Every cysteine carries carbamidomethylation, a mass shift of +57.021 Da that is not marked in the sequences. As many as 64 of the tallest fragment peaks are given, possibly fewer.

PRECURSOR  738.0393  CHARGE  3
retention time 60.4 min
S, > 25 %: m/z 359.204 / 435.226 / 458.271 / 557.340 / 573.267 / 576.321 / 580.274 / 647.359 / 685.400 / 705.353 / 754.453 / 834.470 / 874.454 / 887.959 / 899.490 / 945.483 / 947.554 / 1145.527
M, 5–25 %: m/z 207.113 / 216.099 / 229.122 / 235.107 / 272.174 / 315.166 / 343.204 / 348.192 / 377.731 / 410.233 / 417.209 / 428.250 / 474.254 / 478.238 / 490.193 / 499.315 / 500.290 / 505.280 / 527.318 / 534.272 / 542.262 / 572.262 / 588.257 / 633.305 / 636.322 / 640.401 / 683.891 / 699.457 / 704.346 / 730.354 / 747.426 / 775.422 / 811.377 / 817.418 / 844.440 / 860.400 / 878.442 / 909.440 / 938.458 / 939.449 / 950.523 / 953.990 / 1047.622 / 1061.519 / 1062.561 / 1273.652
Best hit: SFLSYLNNPNYDVQVVSPR
How sure: near certain
Modified residues: none
Calculated mass: 2211.0960 Da
Error: +0.0 ppm
Cleavages seen: 11 of 18
Observed mass: 2211.096 Da
Order not shown by the fragments: S1-F2, Y5-N8, P9-N10, D12-V13, P18-R19
Explained peaks: {"458.271": "y4", "557.340": "y5", "685.400": "y6", "359.204": "y3", "899.490": "y8", "435.226": "b4", "580.274": "b5-H2O", "1062.561": "y9", "348.192": "b3", "939.449": "b8", "207.113": "a2", "417.209": "b4-H2O", "235.107": "b2", "490.193": "int. PNYD", "1273.652": "y11", "343.204": "y6++", "272.174": "y2"}

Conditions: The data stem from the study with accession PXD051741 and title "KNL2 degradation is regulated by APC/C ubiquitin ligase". Organism: Arabidopsis thaliana. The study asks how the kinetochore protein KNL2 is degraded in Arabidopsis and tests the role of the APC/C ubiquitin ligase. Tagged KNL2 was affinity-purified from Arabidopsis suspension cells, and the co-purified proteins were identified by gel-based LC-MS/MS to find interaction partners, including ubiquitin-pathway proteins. The sample: extract: IgG bead affinity purification, in-gel tryptic digest. Proteins were subjected to digestion with trypsin. Acquired on maXis.